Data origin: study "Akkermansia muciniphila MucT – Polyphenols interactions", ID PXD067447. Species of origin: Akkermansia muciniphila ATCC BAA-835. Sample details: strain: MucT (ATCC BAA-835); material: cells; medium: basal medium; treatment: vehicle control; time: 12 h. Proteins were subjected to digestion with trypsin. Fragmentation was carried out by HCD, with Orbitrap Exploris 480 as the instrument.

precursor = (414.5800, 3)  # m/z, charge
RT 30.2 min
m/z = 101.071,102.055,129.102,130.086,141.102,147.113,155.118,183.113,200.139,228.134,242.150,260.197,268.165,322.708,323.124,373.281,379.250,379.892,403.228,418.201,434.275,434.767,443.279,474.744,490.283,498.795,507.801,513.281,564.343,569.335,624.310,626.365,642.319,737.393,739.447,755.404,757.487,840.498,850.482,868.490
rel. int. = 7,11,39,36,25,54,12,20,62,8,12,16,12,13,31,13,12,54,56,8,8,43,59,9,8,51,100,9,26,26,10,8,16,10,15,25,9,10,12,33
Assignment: NLEQIRDILK
Chance of being right: 0.99
Molecular formula: C54H96N16O17 | Cleavages seen: 8 of 9 | Protein: DNA polymerase III subunit alpha (Amuc_0374, B2UNA1) | Protein positions: 1121-1130 | Taxon: Akkermansia muciniphila | Observed mass: 1240.718 Da
What each peak is: 101.071 = immonium Q, 102.055 = immonium E, 129.102 = y1-H2O, 130.086 = y1-NH3, 147.113 = y1, 200.139 = a2, 228.134 = b2, 242.150 = QI internal, 260.197 = y2, 322.708 = y5^2, 373.281 = y3, 379.250 = y6^2, 434.275 = y7-H2O^2, 434.767 = y7-NH3^2, 443.279 = y7^2, 498.795 = y8-H2O^2, 507.801 = y8^2, 513.281 = QIRD internal, 564.343 = y9^2, 737.393 = b6-NH3, 757.487 = y6